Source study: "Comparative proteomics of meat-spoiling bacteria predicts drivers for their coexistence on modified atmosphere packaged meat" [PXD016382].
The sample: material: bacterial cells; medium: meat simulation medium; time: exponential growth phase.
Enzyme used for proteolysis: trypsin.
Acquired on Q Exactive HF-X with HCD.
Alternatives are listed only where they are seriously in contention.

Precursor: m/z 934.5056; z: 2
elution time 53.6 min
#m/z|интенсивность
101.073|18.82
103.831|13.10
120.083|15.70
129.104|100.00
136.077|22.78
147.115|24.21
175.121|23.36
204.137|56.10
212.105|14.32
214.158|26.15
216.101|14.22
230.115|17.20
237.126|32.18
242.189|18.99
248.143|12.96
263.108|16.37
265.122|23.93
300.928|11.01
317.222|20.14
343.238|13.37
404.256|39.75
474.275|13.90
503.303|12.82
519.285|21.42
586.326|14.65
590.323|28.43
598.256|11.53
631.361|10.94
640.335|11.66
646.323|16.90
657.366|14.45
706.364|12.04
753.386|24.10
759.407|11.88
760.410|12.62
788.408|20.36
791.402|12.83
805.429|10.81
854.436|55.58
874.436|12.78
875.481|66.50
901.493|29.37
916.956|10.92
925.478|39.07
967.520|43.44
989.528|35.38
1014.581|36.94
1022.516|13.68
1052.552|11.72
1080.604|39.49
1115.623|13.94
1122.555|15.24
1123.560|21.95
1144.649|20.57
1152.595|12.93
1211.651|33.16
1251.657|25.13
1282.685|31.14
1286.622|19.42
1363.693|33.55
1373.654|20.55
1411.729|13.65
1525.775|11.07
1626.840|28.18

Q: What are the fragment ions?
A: 129.104 = y1-H2O; 136.077 = Imm-Y; 147.115 = y1; 204.137 = y2; 216.101 = internal TN; 237.126 = internal TY-CO; 242.189 = b2; 265.122 = internal TY; 317.222 = y3; 343.238 = b3; 404.256 = y4; 519.285 = y5; 586.326 = b5; 590.323 = y6; 640.335 = b6-NH3; 657.366 = b6; 706.364 = y13++; 753.386 = y7; 760.410 = a7; 788.408 = b7; 854.436 = y8; 901.493 = b8; 967.520 = y9; 1014.581 = b9; 1080.604 = y10; 1115.623 = b10; 1211.651 = y11; 1282.685 = y12; 1411.729 = y13; 1525.775 = y14; 1626.840 = y15

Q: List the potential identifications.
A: KLTNEAMLITYADSLGK (99%)

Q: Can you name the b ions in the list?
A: b2, b3, b5, b6, b7, b8, b9 and b10.

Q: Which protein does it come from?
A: Sucrose phosphorylase (gtfA, A0AB35FY39, Leuconostoc gelidum), residues 3 to 19 (not unique: other genes encoding it, 2).